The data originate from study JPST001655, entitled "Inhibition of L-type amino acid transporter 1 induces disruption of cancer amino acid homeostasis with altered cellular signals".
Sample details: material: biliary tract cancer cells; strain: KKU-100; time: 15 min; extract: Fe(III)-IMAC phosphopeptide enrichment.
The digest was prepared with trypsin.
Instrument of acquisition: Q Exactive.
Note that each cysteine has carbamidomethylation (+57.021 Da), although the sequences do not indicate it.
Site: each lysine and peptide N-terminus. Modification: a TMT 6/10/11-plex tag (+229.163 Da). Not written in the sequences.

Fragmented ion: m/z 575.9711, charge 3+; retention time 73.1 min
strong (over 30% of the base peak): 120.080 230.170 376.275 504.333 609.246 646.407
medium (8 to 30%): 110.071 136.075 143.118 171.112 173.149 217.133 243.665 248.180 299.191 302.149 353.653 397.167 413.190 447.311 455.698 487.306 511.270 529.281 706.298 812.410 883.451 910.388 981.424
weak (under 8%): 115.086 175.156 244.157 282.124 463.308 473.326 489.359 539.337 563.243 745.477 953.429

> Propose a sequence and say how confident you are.
- S[Phospho]PDPFGAVAAQK | 99%

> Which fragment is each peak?
376.275 (y1), 504.333 (y2), 646.407 (y4), 745.477 (y5), 397.167 (b1), 609.246 (b3), 706.298 (b4), 910.388 (b6), 981.424 (b7), 487.306 (y2-NH3), 244.157 (y2-NH3 2+), 511.270 (b3-H3PO4), 812.410 (b6-H3PO4), 883.451 (b7-H3PO4), 953.429 (a7), 143.118 (internal AV-CO), 171.112 (internal AV), 302.149 (internal PFG), 120.080 (immonium F), 230.170 (cleaved tag)

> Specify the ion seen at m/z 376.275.
m/z 376.275 is identified as y1, representing the last residue (K), charge 1+.

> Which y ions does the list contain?
y1, y2, y4 and y5.

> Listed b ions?
b1, b3, b4, b6 and b7.

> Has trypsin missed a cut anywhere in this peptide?
It has none.